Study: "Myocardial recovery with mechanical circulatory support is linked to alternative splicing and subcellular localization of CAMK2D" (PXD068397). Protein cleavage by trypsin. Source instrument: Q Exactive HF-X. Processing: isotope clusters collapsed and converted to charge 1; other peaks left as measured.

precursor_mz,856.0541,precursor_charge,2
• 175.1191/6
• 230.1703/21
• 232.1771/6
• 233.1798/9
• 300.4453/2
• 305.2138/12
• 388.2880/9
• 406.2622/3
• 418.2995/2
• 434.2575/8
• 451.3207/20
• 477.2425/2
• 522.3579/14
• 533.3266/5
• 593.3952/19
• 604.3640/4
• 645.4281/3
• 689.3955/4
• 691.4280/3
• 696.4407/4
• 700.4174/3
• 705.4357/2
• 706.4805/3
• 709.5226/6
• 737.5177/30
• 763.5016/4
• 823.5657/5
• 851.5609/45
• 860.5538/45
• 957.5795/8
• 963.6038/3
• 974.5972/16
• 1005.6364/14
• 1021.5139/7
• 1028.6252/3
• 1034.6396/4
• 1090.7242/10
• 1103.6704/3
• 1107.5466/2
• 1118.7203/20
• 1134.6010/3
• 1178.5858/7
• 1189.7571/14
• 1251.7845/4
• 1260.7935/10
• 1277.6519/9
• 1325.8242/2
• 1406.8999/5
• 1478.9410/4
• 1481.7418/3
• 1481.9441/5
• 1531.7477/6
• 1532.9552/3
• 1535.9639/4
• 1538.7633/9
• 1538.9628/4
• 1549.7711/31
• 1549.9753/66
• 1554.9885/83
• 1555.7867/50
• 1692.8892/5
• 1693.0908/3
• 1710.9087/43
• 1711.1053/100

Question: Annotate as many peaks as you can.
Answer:
ion	m/z
y(1) +K[TMTpro]	451.3207
y(2) +A	522.3579
y(3) +A	593.3952
y(4) +I	706.4805
y(5) +G	763.5016
y(6) +P	860.5538
y(7) +N	974.5972
b(1) +[TMTpro]-K[TMTpro]	737.5177
b(2) +N	851.5609
b(4) +PG	1005.6364
b(5) +I	1118.7203
b(6) +A	1189.7571
b(7) +A	1260.7935
y(7)-NH3	957.5795
a(1)	709.5226
a(2)	823.5657
a(5)	1090.7242
parent	1711.1053
tag ion	305.2138

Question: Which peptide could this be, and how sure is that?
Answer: [TMTpro]-K[TMTpro]NPGIAAK[TMTpro]
Chance of being right: 0.99

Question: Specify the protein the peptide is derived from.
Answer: PALM2-AKAP2 fusion protein (PALM2AKAP2, Q9Y2D5), residues 464 to 471.

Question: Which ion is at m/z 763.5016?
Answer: The peak at m/z 763.5016 comes from y(5), that is, the last 5 residues (GIAAK), charge 1+.